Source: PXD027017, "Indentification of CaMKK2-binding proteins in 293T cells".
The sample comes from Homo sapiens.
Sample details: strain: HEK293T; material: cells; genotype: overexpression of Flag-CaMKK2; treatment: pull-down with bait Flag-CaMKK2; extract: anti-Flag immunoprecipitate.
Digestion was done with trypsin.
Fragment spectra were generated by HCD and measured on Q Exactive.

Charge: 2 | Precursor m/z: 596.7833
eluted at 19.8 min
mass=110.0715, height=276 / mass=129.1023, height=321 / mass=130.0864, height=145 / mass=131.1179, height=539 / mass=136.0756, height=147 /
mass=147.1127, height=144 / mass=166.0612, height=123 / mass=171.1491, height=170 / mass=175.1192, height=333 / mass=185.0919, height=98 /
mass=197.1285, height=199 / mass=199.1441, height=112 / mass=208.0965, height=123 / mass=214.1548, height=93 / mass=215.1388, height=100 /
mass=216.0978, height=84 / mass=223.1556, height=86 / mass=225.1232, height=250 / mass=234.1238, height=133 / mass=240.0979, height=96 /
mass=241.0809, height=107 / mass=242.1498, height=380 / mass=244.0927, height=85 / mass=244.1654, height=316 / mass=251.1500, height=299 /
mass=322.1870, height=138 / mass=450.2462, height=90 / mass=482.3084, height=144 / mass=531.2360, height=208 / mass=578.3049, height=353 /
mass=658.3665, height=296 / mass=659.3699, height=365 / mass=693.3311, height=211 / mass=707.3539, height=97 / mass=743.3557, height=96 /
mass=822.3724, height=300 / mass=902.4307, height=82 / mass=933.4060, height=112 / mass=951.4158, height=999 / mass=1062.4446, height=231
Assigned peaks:
ion	m/z
y1	175.1192
y2	322.1870
y3	450.2462
y4	578.3049
y5	693.3311
y6	822.3724
y7	951.4158
b2	242.1498
y7-H2O	933.4060
y8-NH3	1062.4446
y8-H2O 2+	531.2360
b2-NH3	225.1232
a2	214.1548
DQ-CO internal	216.0978
DQ internal	244.0927
Proposed sequence: LQEEDQQFR [99%]
PTMs: none | Share of listed intensity explained: 46% | Bond coverage: 7 of 8 | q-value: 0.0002 | Protein match: Growth factor receptor-bound protein 10 (GRB10, Q13322) | Taxon: Homo sapiens | Precursor neutral mass: 1191.552 Da | Order taken from the database: L1-Q2